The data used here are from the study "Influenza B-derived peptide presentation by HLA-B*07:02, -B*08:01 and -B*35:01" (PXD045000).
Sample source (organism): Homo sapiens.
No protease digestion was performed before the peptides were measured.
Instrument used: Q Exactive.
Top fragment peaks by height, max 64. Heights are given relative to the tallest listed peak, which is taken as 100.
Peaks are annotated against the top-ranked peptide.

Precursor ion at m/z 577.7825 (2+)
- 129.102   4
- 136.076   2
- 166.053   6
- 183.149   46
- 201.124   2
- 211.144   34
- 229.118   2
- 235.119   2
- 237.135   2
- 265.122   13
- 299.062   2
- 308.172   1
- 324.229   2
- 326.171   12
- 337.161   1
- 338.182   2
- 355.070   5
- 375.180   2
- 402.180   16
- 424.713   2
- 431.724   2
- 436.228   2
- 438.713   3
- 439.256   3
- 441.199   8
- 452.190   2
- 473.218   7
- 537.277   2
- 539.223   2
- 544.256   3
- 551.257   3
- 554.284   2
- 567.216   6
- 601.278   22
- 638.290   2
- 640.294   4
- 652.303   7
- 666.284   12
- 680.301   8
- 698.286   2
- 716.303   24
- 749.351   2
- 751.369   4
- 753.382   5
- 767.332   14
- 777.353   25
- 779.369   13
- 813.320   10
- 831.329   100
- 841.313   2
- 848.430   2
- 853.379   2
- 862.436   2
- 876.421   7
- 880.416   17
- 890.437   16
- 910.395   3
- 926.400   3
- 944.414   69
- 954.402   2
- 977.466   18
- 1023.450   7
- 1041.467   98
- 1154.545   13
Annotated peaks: 166.053 y1, 265.122 y2, 402.180 y3, 473.218 y4, 544.256 y5, 601.278 y6, 716.303 y7, 831.329 y8, 944.414 y9, 1041.467 y10, 211.144 b2, 324.229 b3, 439.256 b4, 554.284 b5, 753.382 b8, 890.437 b9, 201.124 y2-CH4SO, 338.182 y3-CH4SO, 537.277 y6-CH4SO, 652.303 y7-CH4SO, 698.286 y7-H2O, 767.332 y8-CH4SO, 813.320 y8-H2O, 880.416 y9-CH4SO, 926.400 y9-H2O, 977.466 y10-CH4SO, 1023.450 y10-H2O, 183.149 a2, 862.436 a9, 1154.545 p, 229.118 internal LD, 237.135 internal HV, 308.172 internal AHV, 326.171 internal PLD, 337.161 internal GAAH, 441.199 internal PLDD
ID: LPLDDGAAHVM[Oxidation]
Chance of being right: 99%
Mods: oxidation on M11
Formula: C49H79N13O17S
Precursor error: +5.8 ppm
Backbone bonds with an ion: 10 of 10
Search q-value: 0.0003
Protein match: Lysine-specific demethylase 2B (KDM2B, Q8NHM5)
Residues: 1055-1065
Species: Homo sapiens
Precursor neutral mass: 1153.550 Da
Stretches of unproven order: none